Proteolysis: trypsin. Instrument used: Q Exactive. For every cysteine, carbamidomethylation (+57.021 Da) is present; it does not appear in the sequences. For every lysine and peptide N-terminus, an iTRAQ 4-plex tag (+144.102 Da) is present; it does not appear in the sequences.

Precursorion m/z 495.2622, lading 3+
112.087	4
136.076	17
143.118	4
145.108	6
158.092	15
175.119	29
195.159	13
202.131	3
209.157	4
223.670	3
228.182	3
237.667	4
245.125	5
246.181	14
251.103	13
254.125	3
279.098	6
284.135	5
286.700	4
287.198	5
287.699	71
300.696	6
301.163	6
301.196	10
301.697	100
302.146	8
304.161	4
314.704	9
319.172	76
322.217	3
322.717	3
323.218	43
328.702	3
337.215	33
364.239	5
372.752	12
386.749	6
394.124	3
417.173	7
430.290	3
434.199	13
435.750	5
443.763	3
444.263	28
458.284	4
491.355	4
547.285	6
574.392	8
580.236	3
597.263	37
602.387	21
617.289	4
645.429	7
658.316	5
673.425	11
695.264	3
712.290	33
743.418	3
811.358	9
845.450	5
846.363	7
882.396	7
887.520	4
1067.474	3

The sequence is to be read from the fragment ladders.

Charge 3+ and m/z 495.2622 put the neutral mass of the precursor at 1482.765 Da.

The y ions, taken from the C-terminus, build up from water plus a proton (19.018):
y1 175.119: +156.101 = R
y3 319.172: +144.053 = a gap that could be G + S
y4 434.199: +115.027 = D
y5 597.263: +163.064 = Y
y6 712.290: +115.027 = D
y7 811.358: +99.068 = V
y8 882.396: +71.038 = A
y10 1067.474: +185.078 = a gap that could be A + N, or G + Q
From the final y ion to the whole peptide (MH+): 416.30 = K(+144.10) with the terminal +144.10

With a proton (1.007) as the starting point, the b ladder from the N-terminus reads:
b 602.387: +601.380 = a stretch of undetermined residues
b 673.425: +71.038 = A
b 887.520: +214.095 = a gap that could be D + V

Putting the steps together: K[185.078]AVDYD[144.053]R. This is not a full sequence.

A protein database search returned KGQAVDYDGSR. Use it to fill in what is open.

185.078 Da is GQ, whose residues add up to 185.080.
144.053 Da is GS, whose residues add up to 144.053.
Whole peptide: calculated 1482.767 Da, measured 1482.765.

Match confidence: 99%
Annotation: 112.087 R-NH3 immonium | 136.076 Y immonium | 145.108 cleaved tag | 158.092 y1-NH3 | 175.119 y1 | 209.157 b1++ | 237.667 b2++ | 245.125 y2-NH3 | 251.103 int DY-CO | 279.098 int DY | 301.163 y3-H2O | 301.697 b3++ | 302.146 y3-NH3 | 319.172 y3 | 328.702 b4-NH3++ | 337.215 b4++ | 386.749 b5++ | 394.124 int DYD | 417.173 y4-NH3 | 434.199 y4 | 435.750 b6-NH3++ | 444.263 b6++ | 574.392 a3 | 580.236 y5-NH3 | 597.263 y5 | 602.387 b3 | 645.429 a4 | 673.425 b4 | 695.264 y6-NH3 | 712.290 y6 | 811.358 y7 | 882.396 y8 | 887.520 b6 | 1067.474 y10